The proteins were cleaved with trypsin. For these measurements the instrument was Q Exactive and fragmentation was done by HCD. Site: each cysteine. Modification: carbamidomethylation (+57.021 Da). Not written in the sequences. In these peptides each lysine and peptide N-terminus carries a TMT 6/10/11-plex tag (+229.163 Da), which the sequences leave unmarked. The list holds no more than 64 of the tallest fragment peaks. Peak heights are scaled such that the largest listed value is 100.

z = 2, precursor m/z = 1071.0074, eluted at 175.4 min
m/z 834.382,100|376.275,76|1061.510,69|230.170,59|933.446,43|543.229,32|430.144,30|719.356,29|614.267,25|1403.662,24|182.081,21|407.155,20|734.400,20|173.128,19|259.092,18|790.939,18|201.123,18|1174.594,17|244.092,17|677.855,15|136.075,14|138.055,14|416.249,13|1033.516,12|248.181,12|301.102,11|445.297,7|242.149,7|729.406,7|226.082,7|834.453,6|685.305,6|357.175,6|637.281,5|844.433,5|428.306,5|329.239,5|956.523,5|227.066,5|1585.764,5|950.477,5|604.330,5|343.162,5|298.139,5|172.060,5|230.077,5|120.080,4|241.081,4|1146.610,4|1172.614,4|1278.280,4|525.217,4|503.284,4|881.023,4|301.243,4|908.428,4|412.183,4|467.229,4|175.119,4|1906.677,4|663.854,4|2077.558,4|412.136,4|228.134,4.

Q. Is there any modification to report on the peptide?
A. Modifications to report: none.

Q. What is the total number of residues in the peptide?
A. Its length is 16 residues.

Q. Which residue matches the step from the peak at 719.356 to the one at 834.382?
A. The distance between the peaks is 115.026, which fits the residue mass of aspartate (D), 115.027.

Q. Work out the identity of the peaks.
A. Imm-Y = 136.075, y1 = 182.081, tag ion = 230.170, int DVQ = 343.162, int LQD = 357.175, y3-18 = 407.155, b1 = 416.249, b2 = 503.284, b3 = 604.330, b4 = 719.356, b5 = 834.382, b6 = 933.446, a7 = 1033.516, b7 = 1061.510, b8 = 1174.594, b10 = 1403.662, b12-18 = 1585.764

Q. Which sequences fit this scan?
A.
1) WSTDDVQINDISLQDY: 0.90

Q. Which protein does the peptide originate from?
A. Small ribosomal subunit protein uS7 (RPS5, P46782), residues 23 to 38.